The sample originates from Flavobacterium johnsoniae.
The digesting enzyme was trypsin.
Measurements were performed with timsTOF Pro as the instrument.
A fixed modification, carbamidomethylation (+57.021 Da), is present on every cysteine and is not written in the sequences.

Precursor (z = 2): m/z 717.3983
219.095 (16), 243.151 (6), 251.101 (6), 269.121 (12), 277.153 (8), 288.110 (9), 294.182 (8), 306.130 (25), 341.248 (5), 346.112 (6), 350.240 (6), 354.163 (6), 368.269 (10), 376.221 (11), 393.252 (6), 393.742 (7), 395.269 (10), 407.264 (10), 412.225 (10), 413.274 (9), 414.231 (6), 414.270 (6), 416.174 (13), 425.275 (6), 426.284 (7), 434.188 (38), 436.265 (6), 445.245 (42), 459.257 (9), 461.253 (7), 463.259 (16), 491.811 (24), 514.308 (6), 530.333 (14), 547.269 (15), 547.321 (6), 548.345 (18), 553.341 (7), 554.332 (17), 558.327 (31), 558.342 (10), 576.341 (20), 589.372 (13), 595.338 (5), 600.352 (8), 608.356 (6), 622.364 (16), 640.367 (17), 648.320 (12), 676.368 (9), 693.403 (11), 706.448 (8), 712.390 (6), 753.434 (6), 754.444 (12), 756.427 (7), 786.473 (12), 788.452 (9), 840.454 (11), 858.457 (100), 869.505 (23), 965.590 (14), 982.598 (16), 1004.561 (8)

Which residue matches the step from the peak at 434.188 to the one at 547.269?
gap=113.081; residue=leucine or isoleucine (L/I); residue mass=113.084

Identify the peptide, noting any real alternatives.
VLYSLPITIQSAE - confident

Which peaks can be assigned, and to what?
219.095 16 y2
243.151 6 ?
251.101 6 int. YS
269.121 12 ?
277.153 8 int. LY
288.110 9 ?
294.182 8 ?
306.130 25 y3
341.248 5 ?
346.112 6 ?
350.240 6 ?
354.163 6 ?
368.269 10 ?
376.221 11 b3
393.252 6 ?
393.742 7 ?
395.269 10 ?
407.264 10 ?
412.225 10 ?
413.274 9 ?
414.231 6 ?
414.270 6 ?
416.174 13 y4-H2O
425.275 6 int. LPIT
426.284 7 ?
434.188 38 y4
436.265 6 ?
445.245 42 b4-H2O
459.257 9 ?
461.253 7 ?
463.259 16 b4
491.811 24 ?
514.308 6 ?
530.333 14 ?
547.269 15 y5
547.321 6 ?
548.345 18 a5
553.341 7 ?
554.332 17 ?
558.327 31 b5-H2O
558.342 10 ?
576.341 20 b5
589.372 13 ?
595.338 5 ?
600.352 8 ?
608.356 6 ?
622.364 16 ?
640.367 17 int. PITIQS
648.320 12 y6
676.368 9 ?
693.403 11 ?
706.448 8 ?
712.390 6 ?
753.434 6 ?
754.444 12 ?
756.427 7 ?
786.473 12 b7
788.452 9 ?
840.454 11 y8-H2O
858.457 100 y8
869.505 23 b8-H2O
965.590 14 ?
982.598 16 b9-H2O
1004.561 8 ?

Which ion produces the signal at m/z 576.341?
The ion b5 accounts for m/z 576.341: the first 5 residues (VLYSL), charge 1+.

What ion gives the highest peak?
The peak at m/z 858.457 is the ion y8, which here means the last 8 residues (PITIQSAE), charge 1+.

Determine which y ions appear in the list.
y2, y3, y4, y5, y6 and y8.